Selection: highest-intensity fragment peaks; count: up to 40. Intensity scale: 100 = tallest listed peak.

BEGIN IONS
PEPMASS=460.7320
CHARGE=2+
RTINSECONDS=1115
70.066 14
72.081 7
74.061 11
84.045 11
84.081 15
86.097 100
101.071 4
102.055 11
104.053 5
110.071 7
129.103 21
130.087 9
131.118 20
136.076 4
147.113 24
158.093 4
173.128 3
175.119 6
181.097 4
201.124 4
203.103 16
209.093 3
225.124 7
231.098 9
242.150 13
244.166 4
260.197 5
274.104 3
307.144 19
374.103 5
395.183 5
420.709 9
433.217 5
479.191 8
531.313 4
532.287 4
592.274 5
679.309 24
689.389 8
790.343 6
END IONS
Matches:
  IQSLGDC(+57.02)K (prob. 99%)
Monoisotopic mass: 919.4433 Da
Bond coverage: 5 of 7
Measured neutral mass: 919.449 Da
Stretches of unproven order: I1-Q2, G5-D6
Fragment matches:
  84.045 imm. Q-NH3
  84.081 imm. K-NH3
  86.097 imm. L/I
  101.071 imm. Q
  129.103 y1-H2O
  130.087 y1-NH3
  147.113 y1
  173.128 internal SL-CO
  201.124 internal SL
  225.124 b2-NH3
  242.150 b2
  307.144 y2
  395.183 y7-H2O++
  479.191 y4
  592.274 y5
  679.309 y6
  790.343 y7-NH3

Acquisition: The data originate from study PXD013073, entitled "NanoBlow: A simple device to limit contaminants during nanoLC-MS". The analysed material came from Mus musculus. The sample: material: brain tryptic digest; dose: 100 ng peptide injected. Protease for the digest: trypsin. MS instrument: Q Exactive | fragmentation: HCD.